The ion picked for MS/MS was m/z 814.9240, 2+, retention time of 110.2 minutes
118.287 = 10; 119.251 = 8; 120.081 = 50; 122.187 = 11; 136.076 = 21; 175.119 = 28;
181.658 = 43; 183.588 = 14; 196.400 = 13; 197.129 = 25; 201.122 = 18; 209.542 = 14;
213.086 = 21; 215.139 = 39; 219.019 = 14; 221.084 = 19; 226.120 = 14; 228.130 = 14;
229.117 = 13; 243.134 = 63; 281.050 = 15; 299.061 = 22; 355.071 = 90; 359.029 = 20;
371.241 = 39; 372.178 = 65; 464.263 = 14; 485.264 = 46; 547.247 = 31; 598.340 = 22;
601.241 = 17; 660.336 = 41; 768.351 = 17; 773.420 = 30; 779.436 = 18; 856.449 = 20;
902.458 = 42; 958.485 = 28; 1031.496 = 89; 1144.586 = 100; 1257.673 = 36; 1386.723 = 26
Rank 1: LEEILEEILAEGDR
How sure: 99%
Competing matches: none
Theoretical neutral mass: 1627.8305 Da
Precursor mass error: +1.8 ppm
Bonds covered: 9 of 13
Protein match: Probable helicase HelZ (helZ, I6YCF3)
Location: 838-851
Fragment annotation: 175.119 -> y1+ +R, 547.247 -> y5+, 660.336 -> y6+ +L, 773.420 -> y7+ +I, 902.458 -> y8+ +E, 1031.496 -> y9+ +E, 1144.586 -> y10+ +L, 1257.673 -> y11+ +I, 1386.723 -> y12+ +E, 243.134 -> b2+ +LE, 372.178 -> b3+ +E, 485.264 -> b4+ +I, 598.340 -> b5+ +L, 215.139 -> a2+

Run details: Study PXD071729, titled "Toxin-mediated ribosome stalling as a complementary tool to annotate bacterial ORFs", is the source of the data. organism=Mycobacterium tuberculosis H37Rv. The protein sample was treated with trypsin for digestion. Acquisition instrument: Orbitrap Eclipse.